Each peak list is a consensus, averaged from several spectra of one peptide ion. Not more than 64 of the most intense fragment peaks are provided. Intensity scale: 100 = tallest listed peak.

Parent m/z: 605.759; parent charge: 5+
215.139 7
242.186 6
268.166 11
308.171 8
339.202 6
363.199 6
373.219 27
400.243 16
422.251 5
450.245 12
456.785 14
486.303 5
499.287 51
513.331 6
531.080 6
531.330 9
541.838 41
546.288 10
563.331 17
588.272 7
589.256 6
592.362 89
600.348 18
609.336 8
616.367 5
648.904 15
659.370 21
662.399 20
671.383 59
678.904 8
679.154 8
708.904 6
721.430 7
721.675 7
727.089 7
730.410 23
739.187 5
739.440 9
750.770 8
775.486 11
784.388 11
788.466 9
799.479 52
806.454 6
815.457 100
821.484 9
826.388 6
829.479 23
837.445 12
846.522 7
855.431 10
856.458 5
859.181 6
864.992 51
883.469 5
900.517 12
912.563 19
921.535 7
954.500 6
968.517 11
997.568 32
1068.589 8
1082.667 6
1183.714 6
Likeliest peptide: AAGIHLVLATQRPSVDVITGLIKANIPTR
Reliability: 0.99
Could also be: none
Calculated monoisotopic mass: 3023.7608 Da | Intensity explained: 66% | Protein match: DNA translocase FtsK (ftsK, P46889) | Position in protein: 1147-1175 | Stretches of unproven order: A1-H5, T10-R12, P13-D16, P27-R29
Peaks accounted for: 215.139 int. IT | 242.186 int. IK | 308.171 int. GIH | 373.219 y3 | 400.243 y7++ | 422.251 a5 | 450.245 b5 | 456.785 y8++ | 486.303 y4 | 513.331 y9++ | 541.838 y10++ | 563.331 b6 | 592.362 y11++ | 600.348 y5 | 616.367 b12++ | 648.904 y12++ | 662.399 b7 | 671.383 y6 | 727.089 y20+++ | 750.770 y21+++ | 775.486 b8 | 788.466 y22+++ | 799.479 y7 | 806.454 b16-H2O++ | 815.457 b16++ | 821.484 y23+++ | 846.522 b9 | 859.181 y24+++ | 864.992 b17++ | 912.563 y8 | 921.535 b18++ | 1082.667 y10 | 1183.714 y11

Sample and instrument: Origin (species): Escherichia coli. Method used for fragmentation: HCD.